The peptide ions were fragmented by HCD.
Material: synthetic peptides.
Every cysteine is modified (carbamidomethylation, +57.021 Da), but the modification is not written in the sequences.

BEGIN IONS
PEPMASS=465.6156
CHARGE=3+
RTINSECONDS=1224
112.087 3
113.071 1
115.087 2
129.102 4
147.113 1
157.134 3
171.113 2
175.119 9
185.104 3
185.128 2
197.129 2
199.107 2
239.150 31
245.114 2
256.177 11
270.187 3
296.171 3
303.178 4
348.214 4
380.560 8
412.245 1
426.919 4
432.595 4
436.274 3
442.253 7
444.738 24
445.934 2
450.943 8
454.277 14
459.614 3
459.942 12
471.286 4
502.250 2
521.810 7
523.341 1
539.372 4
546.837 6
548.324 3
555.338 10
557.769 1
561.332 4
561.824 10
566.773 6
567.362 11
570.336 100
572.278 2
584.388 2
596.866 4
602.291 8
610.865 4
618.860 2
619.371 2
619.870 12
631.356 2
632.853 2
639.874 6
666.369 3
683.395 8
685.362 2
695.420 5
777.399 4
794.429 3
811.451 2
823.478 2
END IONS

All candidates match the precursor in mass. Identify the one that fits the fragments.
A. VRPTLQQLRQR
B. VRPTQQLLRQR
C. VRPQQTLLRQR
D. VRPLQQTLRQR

The answer is A, VRPTLQQLRQR. The b and y ion matches total 14 for A, 11 for B, 9 for C and 9 for D.

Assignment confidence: 99%
Annotation: 175.119 is y_1 | 303.178 is y_2 | 471.286 is y_7++ | 521.810 is y_8++ | 570.336 is y_9++ | 380.560 is y_9+++ | 432.595 is y_10+++ | 256.177 is b_2 | 454.277 is b_4 | 567.362 is b_5 | 695.420 is b_6 | 348.214 is b_6++ | 823.478 is b_7 | 412.245 is b_7++ | 546.837 is b_9++ | 610.865 is b_10++ | 442.253 is y_3-NH3 | 555.338 is y_4-NH3 | 683.395 is y_5-NH3 | 811.451 is y_6-NH3 | 561.332 is y_9-H2O++ | 561.824 is y_9-NH3++ | 639.874 is y_10-NH3++ | 239.150 is b_2-NH3 | 459.614 is precursor-H2O+++ | 459.942 is precursor-NH3+++ | 171.113 is internal PT-CO | 199.107 is internal PT | 112.087 is R-NH3 immonium